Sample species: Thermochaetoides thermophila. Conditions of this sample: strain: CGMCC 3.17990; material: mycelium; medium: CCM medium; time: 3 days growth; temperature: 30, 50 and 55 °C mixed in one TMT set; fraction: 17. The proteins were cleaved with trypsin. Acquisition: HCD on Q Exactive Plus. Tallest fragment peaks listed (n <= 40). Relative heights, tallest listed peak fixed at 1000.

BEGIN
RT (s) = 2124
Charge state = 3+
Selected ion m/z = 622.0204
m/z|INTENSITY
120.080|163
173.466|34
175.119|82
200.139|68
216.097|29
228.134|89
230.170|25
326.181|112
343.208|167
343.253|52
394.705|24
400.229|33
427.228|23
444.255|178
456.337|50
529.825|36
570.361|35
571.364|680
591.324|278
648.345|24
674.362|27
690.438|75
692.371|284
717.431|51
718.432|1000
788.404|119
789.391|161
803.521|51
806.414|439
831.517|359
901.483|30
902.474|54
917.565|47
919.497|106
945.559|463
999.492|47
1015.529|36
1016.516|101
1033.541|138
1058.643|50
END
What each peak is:
175.119: y1+ +R
343.208: y3+ +PA
444.255: y4+ +T
591.324: y5+ +F
692.371: y6+ +T
806.414: y7+ +N
919.497: y8+ +L
1033.541: y9+ +N
343.253: b1+ +[TMT6plex]-L
456.337: b2+ +L
571.364: b3+ +D
718.432: b4+ +F
831.517: b5+ +I
945.559: b6+ +N
1058.643: b7+ +L
326.181: y3-NH3+
427.228: y4-NH3+
674.362: y6-H2O+
788.404: y7-H2O+
789.391: y7-NH3+
394.705: y7-H2O++
901.483: y8-H2O+
902.474: y8-NH3+
1015.529: y9-H2O+
1016.516: y9-NH3+
690.438: a4+
803.521: a5+
917.565: a6+
200.139: int IN-CO
216.097: int NT
228.134: int IN
120.080: imm(F)
230.170: tag ion
Best candidate: [TMT6plex]-LLDFINLNTFTPAR, probability 99%
Modified residues: a TMT 6/10/11-plex tag on the N-terminus; Monoisotopic mass: 1863.0457 Da; Precursor error: -3.4 ppm; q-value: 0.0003; Source protein: L-ornithine N(5)-monooxygenase [NAD(P)H] (CTHT_0021170, G0S8B7); Order not fixed by the main ion series: P12-A13